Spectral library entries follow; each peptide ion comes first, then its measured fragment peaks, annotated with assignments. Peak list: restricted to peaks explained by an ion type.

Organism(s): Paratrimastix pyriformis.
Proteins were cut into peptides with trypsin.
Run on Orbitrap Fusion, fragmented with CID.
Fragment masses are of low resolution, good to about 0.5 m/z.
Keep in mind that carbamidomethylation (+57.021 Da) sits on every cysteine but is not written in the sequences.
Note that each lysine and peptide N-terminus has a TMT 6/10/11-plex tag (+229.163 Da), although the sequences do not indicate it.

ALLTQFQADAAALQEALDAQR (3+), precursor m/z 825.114
* 303.27,8 = y2
* 374.24,27 = y3
* 471.36,8 = y4-H2O
* 489.19,80 = y4
* 490.00,10 = y4 13C
* 527.40,8 = b3
* 602.20,26 = y5
* 635.82,7 = b10-H2O++
* 645.03,34 = b10++
* 673.37,37 = y6
* 680.46,69 = b11++
* 716.00,100 = b12++
* 756.42,12 = b5
* 772.46,34 = b13++
* 802.43,28 = y7
* 901.09,73 = b15++
* 903.54,15 = b6
* 930.55,33 = y8
* 936.66,80 = b16++
* 993.06,87 = b17++
* 1003.73,9 = a7
* 1043.64,24 = y9
* 1050.68,10 = b18++
* 1086.09,20 = b19++
* 1114.67,21 = y10
* 1141.20,7 = b20-H2O++
* 1150.12,11 = b20++
* 1359.93,14 = b11
* 1430.95,13 = b12
* 1543.93,18 = b13
Chance of being right: 99%